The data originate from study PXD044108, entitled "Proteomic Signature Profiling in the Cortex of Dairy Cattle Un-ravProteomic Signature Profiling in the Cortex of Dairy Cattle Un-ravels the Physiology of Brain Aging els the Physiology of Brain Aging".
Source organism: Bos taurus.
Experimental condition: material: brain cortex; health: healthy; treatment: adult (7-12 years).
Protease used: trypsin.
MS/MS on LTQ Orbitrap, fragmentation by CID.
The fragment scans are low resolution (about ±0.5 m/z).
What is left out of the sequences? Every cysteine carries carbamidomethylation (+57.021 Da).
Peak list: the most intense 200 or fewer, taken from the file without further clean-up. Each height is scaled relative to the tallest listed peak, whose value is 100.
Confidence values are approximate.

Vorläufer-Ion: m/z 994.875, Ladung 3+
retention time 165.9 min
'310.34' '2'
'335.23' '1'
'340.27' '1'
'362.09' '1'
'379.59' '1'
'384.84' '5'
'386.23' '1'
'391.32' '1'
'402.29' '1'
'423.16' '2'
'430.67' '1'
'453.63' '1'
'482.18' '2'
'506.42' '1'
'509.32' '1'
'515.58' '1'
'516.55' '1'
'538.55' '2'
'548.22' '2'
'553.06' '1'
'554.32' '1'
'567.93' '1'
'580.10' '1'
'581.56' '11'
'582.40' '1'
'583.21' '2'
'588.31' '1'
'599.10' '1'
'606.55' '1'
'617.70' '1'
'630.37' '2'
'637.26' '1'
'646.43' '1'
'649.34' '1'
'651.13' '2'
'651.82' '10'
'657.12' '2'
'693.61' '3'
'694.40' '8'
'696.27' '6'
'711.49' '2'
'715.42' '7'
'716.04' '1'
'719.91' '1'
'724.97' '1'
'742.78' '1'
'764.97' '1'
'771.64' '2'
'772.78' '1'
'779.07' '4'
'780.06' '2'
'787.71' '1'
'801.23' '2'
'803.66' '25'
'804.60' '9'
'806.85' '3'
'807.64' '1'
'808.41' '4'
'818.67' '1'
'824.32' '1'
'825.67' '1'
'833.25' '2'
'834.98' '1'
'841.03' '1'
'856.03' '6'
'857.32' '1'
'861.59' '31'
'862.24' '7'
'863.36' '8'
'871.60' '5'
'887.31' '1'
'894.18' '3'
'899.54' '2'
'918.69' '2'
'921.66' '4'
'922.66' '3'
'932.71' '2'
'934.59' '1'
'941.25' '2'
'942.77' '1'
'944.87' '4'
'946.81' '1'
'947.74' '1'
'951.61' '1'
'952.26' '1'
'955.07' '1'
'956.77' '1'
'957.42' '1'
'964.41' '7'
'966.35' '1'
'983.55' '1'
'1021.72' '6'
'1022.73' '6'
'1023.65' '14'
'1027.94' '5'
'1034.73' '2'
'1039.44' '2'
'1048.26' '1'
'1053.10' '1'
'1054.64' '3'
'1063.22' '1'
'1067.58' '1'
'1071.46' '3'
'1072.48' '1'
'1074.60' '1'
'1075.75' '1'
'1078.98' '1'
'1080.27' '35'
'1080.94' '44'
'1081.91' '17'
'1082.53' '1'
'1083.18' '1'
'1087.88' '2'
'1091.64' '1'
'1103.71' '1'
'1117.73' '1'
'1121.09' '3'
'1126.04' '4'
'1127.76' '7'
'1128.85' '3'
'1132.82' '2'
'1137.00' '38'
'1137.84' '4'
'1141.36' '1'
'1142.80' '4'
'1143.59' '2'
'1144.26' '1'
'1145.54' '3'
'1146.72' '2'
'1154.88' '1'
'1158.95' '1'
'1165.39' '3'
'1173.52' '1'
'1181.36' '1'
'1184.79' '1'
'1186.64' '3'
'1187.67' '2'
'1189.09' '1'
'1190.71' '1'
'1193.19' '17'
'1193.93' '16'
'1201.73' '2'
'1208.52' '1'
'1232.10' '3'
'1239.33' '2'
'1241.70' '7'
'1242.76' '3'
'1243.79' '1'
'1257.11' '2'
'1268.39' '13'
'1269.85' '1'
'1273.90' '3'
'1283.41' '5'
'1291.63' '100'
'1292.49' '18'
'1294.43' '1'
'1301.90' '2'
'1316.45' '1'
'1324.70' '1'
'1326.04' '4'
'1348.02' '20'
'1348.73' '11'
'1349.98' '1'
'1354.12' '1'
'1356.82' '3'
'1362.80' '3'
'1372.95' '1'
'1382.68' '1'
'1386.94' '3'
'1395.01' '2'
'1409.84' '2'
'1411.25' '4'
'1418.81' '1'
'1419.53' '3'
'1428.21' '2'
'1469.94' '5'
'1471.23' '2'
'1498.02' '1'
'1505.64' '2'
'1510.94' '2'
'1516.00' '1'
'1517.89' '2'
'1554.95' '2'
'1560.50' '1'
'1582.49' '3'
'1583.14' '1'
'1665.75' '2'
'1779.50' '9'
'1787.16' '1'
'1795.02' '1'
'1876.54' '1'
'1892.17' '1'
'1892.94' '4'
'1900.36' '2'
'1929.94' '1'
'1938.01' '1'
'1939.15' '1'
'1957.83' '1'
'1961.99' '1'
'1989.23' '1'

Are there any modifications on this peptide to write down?
The answer is no.

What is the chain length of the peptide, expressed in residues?
Residue count: 26.

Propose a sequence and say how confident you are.
QCLPVLLDVGTNNEELLRDPLYIGLK (99%)

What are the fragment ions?
803.66 = y7 | 715.42 = y12^2 | 894.18 = y15^2 | 1022.73 = y18^2 | 1080.27 = y19^2 | 1137.00 = y20^2 | 1193.19 = y21^2 | 1291.63 = y23^2 | 861.59 = y23^3 | 1348.02 = y24^2 | 694.40 = b6-NH3 | 1186.64 = b21-H2O^2 | 1268.39 = b22-H2O^2 | 804.60 = y7 isotope

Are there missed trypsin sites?
missed=1; after R18.

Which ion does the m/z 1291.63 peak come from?
That's y23^2 at m/z 1291.63, in other words the last 23 residues (PVLLDVGTNNEELLRDPLYIGLK), charge 2+.

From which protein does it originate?
Malic enzyme (ME3, A0AAA9S9H4), residues 222 to 247.